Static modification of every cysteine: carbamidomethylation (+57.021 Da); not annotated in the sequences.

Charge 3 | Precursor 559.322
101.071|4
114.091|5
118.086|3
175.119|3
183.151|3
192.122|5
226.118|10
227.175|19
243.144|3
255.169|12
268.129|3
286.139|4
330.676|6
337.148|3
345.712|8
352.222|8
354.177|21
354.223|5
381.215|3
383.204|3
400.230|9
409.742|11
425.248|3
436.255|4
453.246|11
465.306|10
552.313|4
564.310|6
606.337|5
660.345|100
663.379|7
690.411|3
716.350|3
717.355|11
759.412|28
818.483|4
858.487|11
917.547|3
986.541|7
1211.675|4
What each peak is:
y1	175.119
y3	400.230
y5	660.345
y5^2	330.676
y6	759.412
y7	858.487
y8	986.541
y10^2	606.337
b2	255.169
b3	352.222
b4	465.306
b6	690.411
b7	818.483
b8	917.547
y3-17	383.204
a1	114.091
a2	227.175
internal PQ	226.118
internal PQQ	354.177
internal PIPQ	436.255
internal PQQV	453.246
internal PQQVV	552.313
internal PIPQQ	564.310
internal PIPQQV	663.379
imm(Q)	101.071
Candidate peptides:
- [Acetyl]-VLPIPQQVVPYPQR (near certain)
Modifications: acetylation on the N-terminus; Matched intensity: 81%; Protein: Beta-casein (CSN2, P05814); Protein's organism: Homo sapiens; Precursor neutral mass: 1674.944 Da; Stretches of unproven order: V1-L2, P5-Q6, P10-Y11, P12-Q13

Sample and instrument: Source species: Homo sapiens. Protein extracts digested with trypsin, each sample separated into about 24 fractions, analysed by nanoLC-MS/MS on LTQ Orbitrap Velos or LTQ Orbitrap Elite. The peptides come from proteins digested with trypsin. Method used for fragmentation: HCD.